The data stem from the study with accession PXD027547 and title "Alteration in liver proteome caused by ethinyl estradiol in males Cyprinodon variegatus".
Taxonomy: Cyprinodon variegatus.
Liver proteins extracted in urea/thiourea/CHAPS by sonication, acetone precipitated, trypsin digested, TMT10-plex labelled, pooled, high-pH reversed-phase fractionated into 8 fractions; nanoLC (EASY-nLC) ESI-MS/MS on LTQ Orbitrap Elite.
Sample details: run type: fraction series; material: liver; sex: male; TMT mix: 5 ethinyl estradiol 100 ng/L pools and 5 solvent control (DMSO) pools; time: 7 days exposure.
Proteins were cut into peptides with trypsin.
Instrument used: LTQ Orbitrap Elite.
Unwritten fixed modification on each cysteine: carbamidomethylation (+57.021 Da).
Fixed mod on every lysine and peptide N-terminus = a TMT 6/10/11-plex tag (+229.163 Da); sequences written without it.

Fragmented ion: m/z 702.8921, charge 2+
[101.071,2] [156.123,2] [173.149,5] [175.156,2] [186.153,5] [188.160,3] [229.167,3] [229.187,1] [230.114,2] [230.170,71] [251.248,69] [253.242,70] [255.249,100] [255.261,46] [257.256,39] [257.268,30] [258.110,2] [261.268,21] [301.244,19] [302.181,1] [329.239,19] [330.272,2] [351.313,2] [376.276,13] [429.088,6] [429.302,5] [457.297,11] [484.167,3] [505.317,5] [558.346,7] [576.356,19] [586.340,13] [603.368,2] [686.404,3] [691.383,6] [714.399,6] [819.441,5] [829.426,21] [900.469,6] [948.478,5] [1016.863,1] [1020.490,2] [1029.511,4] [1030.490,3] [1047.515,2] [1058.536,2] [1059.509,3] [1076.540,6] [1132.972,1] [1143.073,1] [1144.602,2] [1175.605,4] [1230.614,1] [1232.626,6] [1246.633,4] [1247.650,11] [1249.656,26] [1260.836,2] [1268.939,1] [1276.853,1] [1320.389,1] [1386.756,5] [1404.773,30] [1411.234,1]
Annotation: y1 +K at 376.276, y2 +E at 505.317, y3 +A at 576.356, y4 +D at 691.383, y5 +Q at 819.441, y6 +E at 948.478, y7 +Q at 1076.540, b1 +V at 329.239, b2 +Q at 457.297, b3 +E at 586.340, b4 +Q at 714.399, b5 +D at 829.426, b6 +A at 900.469, b7 +E at 1029.511, y7-18 at 1058.536, y7-17 at 1059.509, a1 at 301.244, a2 at 429.302, a3 at 558.346, a4 at 686.404, p at 1404.773, imm. Q at 101.071, whole tag at 230.170
Sequence: VQEQDAEK
Certainty: 99%
Alternative assignments: none found
Elemental formula: C54[13C]8H103N13[15N]2O21
Precursor error: +2.4 ppm
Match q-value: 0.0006
Neutral mass: 1403.770 Da